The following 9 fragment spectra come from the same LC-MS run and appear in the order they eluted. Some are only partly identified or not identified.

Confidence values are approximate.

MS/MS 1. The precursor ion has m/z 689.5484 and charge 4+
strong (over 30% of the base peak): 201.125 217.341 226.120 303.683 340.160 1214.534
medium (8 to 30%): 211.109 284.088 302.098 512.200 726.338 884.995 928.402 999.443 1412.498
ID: EVEN(deam)GMPQNLDNQASQASDNHYHR
Conf.: tentative
Other candidates: EVENGMPQN(deam)LDNQASQASDNHYHR, doubtful; EVENGMPQNLDN(deam)QASQASDNHYHR, doubtful
Assignments (first sequence): 726.338 is y5, 928.402 is y7, 999.443 is y8, 1214.534 is y10, 211.109 is b2-H2O, 512.200 is b5-H2O, 201.125 is a2, 284.088 is int(EN(deam)G-H2O), 302.098 is int(EN(deam)G), 340.160 is int(PQN)

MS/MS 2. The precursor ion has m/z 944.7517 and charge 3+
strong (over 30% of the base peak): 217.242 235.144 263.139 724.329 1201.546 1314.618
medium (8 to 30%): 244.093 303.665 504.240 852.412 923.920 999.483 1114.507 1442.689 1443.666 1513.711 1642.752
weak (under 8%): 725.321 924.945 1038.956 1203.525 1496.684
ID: VYYSNENDGFEAQISDFKGYNQDK selected as M+1
Conf.: fairly confident
Other candidates: VYYSNEN(deam)DGFEAQISDFKGYNQDK, doubtful
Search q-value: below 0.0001 | Species: Streptococcus mutans
Assignments (first sequence): 504.240 is y4, 724.329 is y6, 852.412 is y7, 999.483 is y8, 1114.507 is y9, 1201.546 is y10, 1314.618 is y11, 1442.689 is y12, 1513.711 is y13, 1642.752 is y14, 923.920 is y16^2+, 1203.525 is y21^2+, 263.139 is b2, 1496.684 is y13-NH3, 235.144 is a2, 244.093 is int(NE)

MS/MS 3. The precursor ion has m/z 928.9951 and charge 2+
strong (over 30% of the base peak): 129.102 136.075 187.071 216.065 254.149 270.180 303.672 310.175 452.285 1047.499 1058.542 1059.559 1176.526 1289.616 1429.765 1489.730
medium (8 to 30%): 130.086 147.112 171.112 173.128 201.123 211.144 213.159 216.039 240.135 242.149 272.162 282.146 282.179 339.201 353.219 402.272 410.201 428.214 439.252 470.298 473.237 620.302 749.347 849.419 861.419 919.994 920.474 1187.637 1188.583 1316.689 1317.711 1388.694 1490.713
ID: EGIQLEKPIVEFYYK selected as M+1
Conf.: confident
Other candidates: -
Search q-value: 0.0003 | Species: Streptococcus mutans
Assignments: 147.112 is y1, 310.175 is y2, 473.237 is y3, 620.302 is y4, 749.347 is y5, 1058.542 is y8, 187.071 is b2, 428.214 is b4, 129.102 is y1-H2O, 130.086 is y1-NH3, 282.146 is b3-H2O, 410.201 is b4-H2O, 272.162 is a3, 919.994 is precursor-NH3^2+, 439.252 is int(PIVE), 136.075 is imm(Y)

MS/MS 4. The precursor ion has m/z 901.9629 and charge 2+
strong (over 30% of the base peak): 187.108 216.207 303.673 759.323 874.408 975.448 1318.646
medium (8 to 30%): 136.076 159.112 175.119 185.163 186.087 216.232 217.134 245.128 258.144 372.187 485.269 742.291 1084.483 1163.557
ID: SVANIPFVTPSQ(deam)DLDAK
Conf.: leaning
Other candidates: -
Assignments: 874.408 is y8, 975.448 is y9, 1318.646 is y12, 187.108 is b2, 258.144 is b3, 372.187 is b4, 485.269 is b5, 159.112 is a2, 186.087 is int(AN), 217.134 is int(PF-CO), 245.128 is int(PF)

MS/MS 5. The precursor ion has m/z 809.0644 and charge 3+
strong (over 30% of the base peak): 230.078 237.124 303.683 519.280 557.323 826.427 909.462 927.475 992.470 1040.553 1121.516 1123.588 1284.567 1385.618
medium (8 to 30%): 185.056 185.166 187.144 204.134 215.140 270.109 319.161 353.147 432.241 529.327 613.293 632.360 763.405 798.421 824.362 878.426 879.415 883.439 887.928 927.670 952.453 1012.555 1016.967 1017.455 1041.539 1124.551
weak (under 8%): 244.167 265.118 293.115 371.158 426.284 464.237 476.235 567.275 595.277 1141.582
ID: RVIGMPGDTITYENDMLSIN(deam)GK
Conf.: confident
Other candidates: -
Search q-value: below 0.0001
Assignments: 204.134 is y2, 319.161 is y3, 432.241 is y4, 519.280 is y5, 632.360 is y6, 763.405 is y7, 878.426 is y8, 992.470 is y9, 1121.516 is y10, 1284.567 is y11, 1385.618 is y12, 426.284 is b4, 557.323 is b5, 826.427 is b8, 927.475 is b9, 464.237 is b9^2+, 1040.553 is b10, 1141.582 is b11, 909.462 is b9-H2O, 1123.588 is b11-H2O, 529.327 is a5, 1012.555 is a10, 187.144 is int(TI-CO), 215.140 is int(TI), 230.078 is int(ND), 237.124 is int(TY-CO), 265.118 is int(TY), 270.109 is int(PGD), 293.115 is int(YE), 371.158 is int(PGDT)

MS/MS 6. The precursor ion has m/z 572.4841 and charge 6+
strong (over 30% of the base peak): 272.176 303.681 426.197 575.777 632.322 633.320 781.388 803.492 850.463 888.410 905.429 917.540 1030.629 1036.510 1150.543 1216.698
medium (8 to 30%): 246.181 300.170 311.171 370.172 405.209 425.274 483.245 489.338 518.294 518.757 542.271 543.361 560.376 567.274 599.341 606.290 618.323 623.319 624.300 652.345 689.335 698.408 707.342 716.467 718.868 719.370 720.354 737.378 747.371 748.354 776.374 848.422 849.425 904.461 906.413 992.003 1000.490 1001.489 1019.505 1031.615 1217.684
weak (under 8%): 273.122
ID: SKDHAIEPSANLVPVNDPTLLWINSGVATLKK selected as M+2
Conf.: fairly confident
Other candidates: -
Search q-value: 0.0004 | Species: Streptococcus mutans
Assignments: 489.338 is y4, 560.376 is y5, 716.467 is y7, 803.492 is y8, 917.540 is y9, 1030.629 is y10, 1216.698 is y11, 652.345 is b6, 781.388 is b7, 483.245 is b9^2+, 1036.510 is b10, 518.757 is b10^2+, 1150.543 is b11, 575.777 is b11^2+, 632.322 is b12^2+, 272.176 is y5-NH3^2+, 567.274 is b11-NH3^2+, 623.319 is b12-H2O^2+, 273.122 is int(SAN), 300.170 is int(LW), 311.171 is int(PVN), 370.172 is int(PSAN), 425.274 is int(PTLL), 426.197 is int(PVND), 624.300 is int(PVNDPT)

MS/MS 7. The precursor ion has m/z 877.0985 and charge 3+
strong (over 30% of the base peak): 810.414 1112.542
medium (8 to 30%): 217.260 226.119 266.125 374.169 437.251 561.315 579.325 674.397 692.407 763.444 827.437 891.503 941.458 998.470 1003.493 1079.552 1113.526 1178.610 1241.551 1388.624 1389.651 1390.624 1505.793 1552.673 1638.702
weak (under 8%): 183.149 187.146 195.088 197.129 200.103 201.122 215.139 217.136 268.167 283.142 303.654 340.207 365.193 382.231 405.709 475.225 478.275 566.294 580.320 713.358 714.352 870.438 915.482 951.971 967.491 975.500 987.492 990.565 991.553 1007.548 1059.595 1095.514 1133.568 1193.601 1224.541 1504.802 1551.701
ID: GHAVLTLAQVSYFENGMPFEYVR selected as M+1
Conf.: confident
Other candidates: -
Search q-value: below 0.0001 | Species: Streptococcus mutans
Assignments: 437.251 is y3, 566.294 is y4, 713.358 is y5, 810.414 is y6, 405.709 is y6^2+, 941.458 is y7, 998.470 is y8, 1241.551 is y10, 1388.624 is y11, 1551.701 is y12, 1638.702 is y13, 195.088 is b2, 266.125 is b3, 365.193 is b4, 478.275 is b5, 579.325 is b6, 692.407 is b7, 763.444 is b8, 382.231 is b8^2+, 891.503 is b9, 990.565 is b10, 1095.514 is y9-NH3, 1224.541 is y10-NH3, 561.315 is b6-H2O, 674.397 is b7-H2O, 1059.595 is b11-H2O, 197.129 is int(LT-H2O), 200.103 is int(AQ), 215.139 is int(LT), 374.169 is int(PFE)

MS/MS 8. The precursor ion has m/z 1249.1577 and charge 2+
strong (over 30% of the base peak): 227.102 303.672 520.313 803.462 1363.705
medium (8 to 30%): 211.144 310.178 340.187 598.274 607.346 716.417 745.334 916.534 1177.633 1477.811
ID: FKPEIEEFIGEFNLPVSPLYK selected as M+1
Conf.: fairly confident
Other candidates: -
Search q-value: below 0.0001 | Species: Streptococcus mutans
Assignments: 310.178 is y2, 520.313 is y4, 607.346 is y5, 803.462 is y7, 916.534 is y8, 1363.705 is y12, 211.144 is int(LP), 227.102 is int(PE), 340.187 is int(PEI), 598.274 is int(PEIEE), 745.334 is int(PEIEEF)

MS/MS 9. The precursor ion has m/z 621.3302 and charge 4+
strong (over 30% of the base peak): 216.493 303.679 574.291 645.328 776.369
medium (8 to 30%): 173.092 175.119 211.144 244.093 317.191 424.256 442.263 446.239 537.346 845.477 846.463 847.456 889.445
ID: TAVGLLPIAASGADLDQLMAGAEAAR
Conf.: fairly confident
Other candidates: -
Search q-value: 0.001 | Species: Streptococcus mutans | Peptide ends: one end was not made by the enzyme
Assignments: 175.119 is y1, 317.191 is y3, 446.239 is y4, 574.291 is y6, 645.328 is y7, 776.369 is y8, 889.445 is y9, 173.092 is b2, 442.263 is b5, 424.256 is b5-H2O, 211.144 is int(LP), 244.093 is int(DQ)

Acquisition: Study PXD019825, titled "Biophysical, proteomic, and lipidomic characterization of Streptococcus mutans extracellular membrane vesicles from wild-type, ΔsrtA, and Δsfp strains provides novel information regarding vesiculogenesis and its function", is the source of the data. The sample originates from Streptococcus mutans serotype C. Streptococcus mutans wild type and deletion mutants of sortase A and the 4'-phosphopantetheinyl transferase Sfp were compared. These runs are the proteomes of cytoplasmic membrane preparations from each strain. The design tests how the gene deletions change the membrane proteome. Conditions of this sample: material: cytoplasmic membrane; medium: Terleckyj defined medium; genotype: wild type. Enzyme: trypsin. Which instrument? Q Exactive HF.